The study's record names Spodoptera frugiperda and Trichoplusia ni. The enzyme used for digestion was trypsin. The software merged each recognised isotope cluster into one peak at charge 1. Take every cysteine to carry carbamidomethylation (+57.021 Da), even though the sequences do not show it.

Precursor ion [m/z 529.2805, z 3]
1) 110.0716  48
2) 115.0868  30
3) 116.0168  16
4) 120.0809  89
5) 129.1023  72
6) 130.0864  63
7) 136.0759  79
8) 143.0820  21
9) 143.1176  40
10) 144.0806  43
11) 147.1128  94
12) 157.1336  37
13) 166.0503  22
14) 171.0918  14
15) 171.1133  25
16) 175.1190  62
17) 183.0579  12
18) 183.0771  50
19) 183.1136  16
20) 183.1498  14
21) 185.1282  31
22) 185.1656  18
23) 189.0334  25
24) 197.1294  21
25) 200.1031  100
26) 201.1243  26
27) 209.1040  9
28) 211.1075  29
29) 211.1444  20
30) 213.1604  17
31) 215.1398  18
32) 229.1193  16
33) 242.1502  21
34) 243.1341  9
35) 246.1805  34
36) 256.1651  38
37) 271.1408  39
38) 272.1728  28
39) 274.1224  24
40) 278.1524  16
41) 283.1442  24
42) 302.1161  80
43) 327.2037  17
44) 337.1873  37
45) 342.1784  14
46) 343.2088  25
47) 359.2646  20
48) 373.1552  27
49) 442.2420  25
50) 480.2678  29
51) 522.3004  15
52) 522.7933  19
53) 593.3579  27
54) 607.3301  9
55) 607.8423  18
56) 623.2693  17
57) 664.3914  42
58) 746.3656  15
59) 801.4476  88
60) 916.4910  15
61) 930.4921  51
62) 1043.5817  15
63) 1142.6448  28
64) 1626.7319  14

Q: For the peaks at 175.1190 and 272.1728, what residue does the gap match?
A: A gap of 97.0538 fits proline (P), residue mass 97.0528.

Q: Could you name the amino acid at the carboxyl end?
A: Arginine (R).

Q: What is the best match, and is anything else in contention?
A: [Formyl]-CLAAVLEHALHAPR
Certainty: probable

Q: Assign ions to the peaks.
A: y7 at 801.4476, b2 at 302.1161, y1 at 175.1190, y8 at 930.4921, imm(H) at 110.0716, y6 at 664.3914, internal LAA at 256.1651, y4 at 480.2678, y10 at 1142.6448, y2 at 272.1728, y5 at 593.3579, b3 at 373.1552, y3 at 343.2088, b1 at 189.0334, a2 at 274.1224, internal AAV at 242.1502, y9 at 1043.5817, y9^2 at 522.3004

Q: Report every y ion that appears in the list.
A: y1, y2, y3, y4, y5, y6, y7, y8, y9 and y10.

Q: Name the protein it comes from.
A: Eukaryotic translation initiation factor 4 gamma 2 (SFRICE_015756, A0A2H1WB92, Spodoptera frugiperda), residues 572 to 585 (not unique: other genes encoding it, 1).

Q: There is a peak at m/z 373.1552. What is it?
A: m/z 373.1552 = b3; the first 3 residues (CLA), charge 1+.

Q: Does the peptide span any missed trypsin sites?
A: No missed sites.